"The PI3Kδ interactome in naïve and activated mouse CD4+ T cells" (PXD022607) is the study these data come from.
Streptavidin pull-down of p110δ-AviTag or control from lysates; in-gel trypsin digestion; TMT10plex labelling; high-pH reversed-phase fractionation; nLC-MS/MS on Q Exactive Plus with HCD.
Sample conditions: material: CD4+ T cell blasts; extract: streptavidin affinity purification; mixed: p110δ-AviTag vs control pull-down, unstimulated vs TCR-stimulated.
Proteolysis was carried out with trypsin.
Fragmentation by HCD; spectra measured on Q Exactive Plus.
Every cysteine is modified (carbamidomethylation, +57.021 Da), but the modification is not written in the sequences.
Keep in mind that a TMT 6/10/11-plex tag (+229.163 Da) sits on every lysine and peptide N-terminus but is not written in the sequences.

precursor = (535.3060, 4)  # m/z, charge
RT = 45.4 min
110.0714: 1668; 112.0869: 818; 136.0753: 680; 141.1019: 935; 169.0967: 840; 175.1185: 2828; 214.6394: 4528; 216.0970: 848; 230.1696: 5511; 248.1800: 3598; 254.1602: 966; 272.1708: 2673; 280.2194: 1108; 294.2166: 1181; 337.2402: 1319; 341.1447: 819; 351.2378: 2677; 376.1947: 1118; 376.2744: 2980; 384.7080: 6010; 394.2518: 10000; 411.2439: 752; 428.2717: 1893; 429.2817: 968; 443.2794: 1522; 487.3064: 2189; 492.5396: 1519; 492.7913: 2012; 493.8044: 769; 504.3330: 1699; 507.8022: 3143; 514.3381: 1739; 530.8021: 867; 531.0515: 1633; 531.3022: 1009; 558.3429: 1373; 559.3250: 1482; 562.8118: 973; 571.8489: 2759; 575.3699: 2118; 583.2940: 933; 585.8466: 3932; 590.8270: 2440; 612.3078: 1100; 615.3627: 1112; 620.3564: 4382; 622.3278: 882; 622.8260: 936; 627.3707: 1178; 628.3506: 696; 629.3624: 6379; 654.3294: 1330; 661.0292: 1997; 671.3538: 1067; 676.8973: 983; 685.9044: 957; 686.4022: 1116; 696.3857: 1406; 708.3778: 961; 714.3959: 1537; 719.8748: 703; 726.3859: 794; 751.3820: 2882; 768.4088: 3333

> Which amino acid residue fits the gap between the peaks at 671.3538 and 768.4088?
It works out to 97.0550, which fits proline (P) (residue mass 97.0528).

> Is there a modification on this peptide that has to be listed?
None.

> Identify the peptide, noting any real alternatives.
1. KNPSEGVSLPAGDRPR (confidence 99%)

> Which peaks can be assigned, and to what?
m/z 112.0869: imm R-NH3
m/z 141.1019: internal PA-CO
m/z 169.0967: internal PA
m/z 175.1185: y1
m/z 214.6394: y3++
m/z 230.1696: intact tag
m/z 254.1602: y2-H2O
m/z 272.1708: y2
m/z 294.2166: b1++
m/z 341.1447: internal PAGD
m/z 351.2378: b2++
m/z 376.1947: y7-NH3++
m/z 384.7080: y7++
m/z 411.2439: y3-NH3
m/z 428.2717: y3
m/z 443.2794: b4++
m/z 507.8022: b5++
m/z 530.8021: precursor-H2O++++
m/z 531.0515: precursor-NH3++++
m/z 531.3022: precursor-NH3++++ isotope
m/z 562.8118: y11++
m/z 583.2940: y5-NH3
m/z 585.8466: b7++
m/z 620.3564: b8-H2O++
m/z 629.3624: b8++
m/z 654.3294: y6-NH3
m/z 671.3538: y6
m/z 676.8973: b9-H2O++
m/z 685.9044: b9++
m/z 686.4022: b9++ isotope
m/z 751.3820: y7-NH3
m/z 768.4088: y7